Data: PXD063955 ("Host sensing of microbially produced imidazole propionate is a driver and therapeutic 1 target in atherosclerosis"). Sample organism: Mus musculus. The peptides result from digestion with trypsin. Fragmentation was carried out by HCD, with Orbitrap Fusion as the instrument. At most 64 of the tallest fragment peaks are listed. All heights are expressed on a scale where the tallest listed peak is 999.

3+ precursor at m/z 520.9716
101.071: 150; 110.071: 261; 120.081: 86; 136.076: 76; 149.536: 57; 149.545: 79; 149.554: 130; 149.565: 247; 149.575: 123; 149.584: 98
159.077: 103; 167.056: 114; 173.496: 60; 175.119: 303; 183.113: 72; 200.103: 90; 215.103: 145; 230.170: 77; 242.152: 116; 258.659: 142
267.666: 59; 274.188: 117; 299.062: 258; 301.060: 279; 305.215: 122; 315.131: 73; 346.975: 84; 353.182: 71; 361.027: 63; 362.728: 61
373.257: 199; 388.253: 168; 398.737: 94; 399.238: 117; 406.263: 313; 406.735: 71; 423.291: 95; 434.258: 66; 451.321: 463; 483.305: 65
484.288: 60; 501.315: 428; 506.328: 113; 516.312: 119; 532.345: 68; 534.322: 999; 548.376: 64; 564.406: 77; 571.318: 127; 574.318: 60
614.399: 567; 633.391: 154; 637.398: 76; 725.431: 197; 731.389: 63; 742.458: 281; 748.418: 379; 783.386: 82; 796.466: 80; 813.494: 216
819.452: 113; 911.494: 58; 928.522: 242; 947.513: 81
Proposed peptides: {"(+304.21)-TQVDAQLQVVR": 0.99}
Formula: C61[13C]7H118N18[15N]2O21 | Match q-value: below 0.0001 | Protein's organism: Mus musculus | Precursor neutral mass: 1559.893 Da | Residues whose order the peaks leave open: none
Fragment matches: b2 (534.322), y5 (614.399), y4 (501.315), b4 (748.418), b1 (406.263), y1 (175.119), y6 (742.458), y8 (928.522), y7 (813.494), y3 (373.257), y6-NH3 (725.431), b3 (633.391), immonium Q (101.071), int VD (215.103), whole tag (305.215), b2-H2O (516.312), y2 (274.188), int QL (242.152), a2 (506.328), b5 (819.452), y7-NH3++ (398.737), int AQ (200.103), b6 (947.513), y7-NH3 (796.466), int DAQ (315.131), y4-H2O (483.305), b4-NH3 (731.389), y4-NH3 (484.288), y8-NH3 (911.494)